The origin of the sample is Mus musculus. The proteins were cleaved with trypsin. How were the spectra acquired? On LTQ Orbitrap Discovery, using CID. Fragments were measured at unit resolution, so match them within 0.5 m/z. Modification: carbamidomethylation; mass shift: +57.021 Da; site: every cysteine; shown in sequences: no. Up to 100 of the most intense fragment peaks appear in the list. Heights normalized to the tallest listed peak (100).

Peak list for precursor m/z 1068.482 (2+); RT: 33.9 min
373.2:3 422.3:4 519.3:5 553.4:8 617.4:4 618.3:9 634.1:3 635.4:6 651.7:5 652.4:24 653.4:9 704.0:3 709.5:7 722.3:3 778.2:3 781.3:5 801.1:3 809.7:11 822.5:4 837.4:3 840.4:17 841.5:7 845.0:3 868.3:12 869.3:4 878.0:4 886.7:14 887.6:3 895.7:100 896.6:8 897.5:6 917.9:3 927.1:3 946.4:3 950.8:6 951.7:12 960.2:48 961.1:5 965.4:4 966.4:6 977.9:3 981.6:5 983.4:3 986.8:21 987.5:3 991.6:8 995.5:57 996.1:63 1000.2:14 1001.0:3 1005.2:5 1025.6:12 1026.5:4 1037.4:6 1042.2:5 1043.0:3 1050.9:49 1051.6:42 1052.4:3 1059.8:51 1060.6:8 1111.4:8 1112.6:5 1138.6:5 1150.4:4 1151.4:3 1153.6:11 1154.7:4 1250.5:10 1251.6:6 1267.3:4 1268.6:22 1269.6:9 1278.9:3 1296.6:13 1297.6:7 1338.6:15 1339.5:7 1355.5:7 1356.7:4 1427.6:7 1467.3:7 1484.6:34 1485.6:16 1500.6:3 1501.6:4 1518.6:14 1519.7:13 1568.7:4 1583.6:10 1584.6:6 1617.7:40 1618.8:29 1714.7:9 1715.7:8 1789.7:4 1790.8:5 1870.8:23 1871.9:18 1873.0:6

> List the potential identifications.
HQGVMVGMGQKDSYVGDEAQ
Probability: 99%

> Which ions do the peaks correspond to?
422.3 (b4), 519.3 (y5), 618.3 (y6), 652.4 (b6), 653.4 (b6 13C), 709.5 (b7), 781.3 (y7), 822.5 (b8-H2O), 840.4 (b8), 841.5 (b8 13C), 868.3 (y8), 895.7 (b17(2+)), 960.2 (b18(2+)), 965.4 (y9-H2O), 966.4 (y9-NH3), 983.4 (y9), 995.5 (b19(2+)), 1000.2 (y19(2+)), 1025.6 (b10), 1026.5 (b10 13C), 1059.8 (parent-H2O(2+)), 1111.4 (y10), 1112.6 (y10 13C), 1153.6 (b11), 1154.7 (b11 13C), 1250.5 (b12-H2O), 1268.6 (b12), 1269.6 (b12 13C), 1296.6 (y12), 1297.6 (y12 13C), 1338.6 (b13-NH3), 1339.5 (b13-NH3 13C), 1355.5 (b13), 1356.7 (b13 13C), 1427.6 (y13), 1484.6 (y14), 1485.6 (y14 13C), 1500.6 (b14-H2O), 1501.6 (b14-NH3), 1518.6 (b14), 1519.7 (b14 13C), 1583.6 (y15), 1584.6 (y15 13C), 1617.7 (b15), 1618.8 (b15 13C), 1714.7 (y16), 1715.7 (y16 13C), 1789.7 (b17), 1790.8 (b17 13C), 1870.8 (y18), 1871.9 (y18 13C)

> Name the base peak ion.
The ion at m/z 895.7 is b17(2+), corresponding to the first 17 residues (HQGVMVGMGQKDSYVGD), charge 2+.

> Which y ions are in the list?
y5, y6, y7, y8, y9, y10, y12, y13, y14, y15, y16, y18 and y19.

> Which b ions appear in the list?
b4, b6, b7, b8, b10, b11, b12, b13, b14, b15, b17, b18 and b19.

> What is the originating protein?
Actin, cytoplasmic 2 (Actg1, P63260), residues 40 to 59 (shared; other genes: 6).